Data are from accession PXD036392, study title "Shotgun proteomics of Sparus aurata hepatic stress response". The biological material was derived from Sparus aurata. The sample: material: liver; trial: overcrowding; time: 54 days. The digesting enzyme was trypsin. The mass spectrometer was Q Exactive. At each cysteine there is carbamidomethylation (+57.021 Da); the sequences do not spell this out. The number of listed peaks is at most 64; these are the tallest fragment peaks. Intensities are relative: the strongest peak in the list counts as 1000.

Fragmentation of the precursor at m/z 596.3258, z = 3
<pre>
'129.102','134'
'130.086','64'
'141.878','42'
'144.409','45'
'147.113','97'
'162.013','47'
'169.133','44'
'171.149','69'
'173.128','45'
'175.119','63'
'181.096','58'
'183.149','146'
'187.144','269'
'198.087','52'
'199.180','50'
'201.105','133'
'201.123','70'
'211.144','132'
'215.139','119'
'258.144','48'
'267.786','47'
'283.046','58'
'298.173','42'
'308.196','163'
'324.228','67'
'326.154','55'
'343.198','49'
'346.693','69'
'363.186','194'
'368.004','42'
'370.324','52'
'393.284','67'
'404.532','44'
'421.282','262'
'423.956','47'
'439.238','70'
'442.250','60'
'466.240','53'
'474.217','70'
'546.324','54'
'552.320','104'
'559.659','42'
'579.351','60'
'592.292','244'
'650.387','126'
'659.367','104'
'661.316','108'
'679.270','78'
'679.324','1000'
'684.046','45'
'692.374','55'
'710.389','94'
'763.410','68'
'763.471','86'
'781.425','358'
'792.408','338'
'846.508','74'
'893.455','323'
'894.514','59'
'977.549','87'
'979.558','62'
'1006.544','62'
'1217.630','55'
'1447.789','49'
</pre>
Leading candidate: MPPLLTGALTISTQSEK (firm)
Mods: none; Chemical formula: C78H135N19O26S; Matched intensity: 75%; Bond coverage: 11 of 16; Protein match: Ependymin-2-like (LOC115590600, A0A671U347); Neutral mass: 1785.956 Da
Fragment ions: y1-H2O 129.102 | y1-NH3 130.086 | y1 147.113 | int IS-CO 173.128 | int PL-CO 183.149 | int LT-CO 187.144 | a2 201.105 | int IS 201.123 | int PL 211.144 | int LT 215.139 | y2-H2O 258.144 | int PPL 308.196 | int PLL 324.228 | b3 326.154 | int LTGA 343.198 | y3 363.186 | int PPLL 421.282 | b4 439.238 | y4-NH3 474.217 | b5 552.320 | int PPLLTG 579.351 | y5 592.292 | y6-H2O 661.316 | y6 679.324 | b7-H2O 692.374 | b7 710.389 | b8-H2O 763.410 | b8 781.425 | y7 792.408 | y8 893.455 | b9 894.514 | b10-H2O 977.549 | y9 1006.544 | y12-H2O 1217.630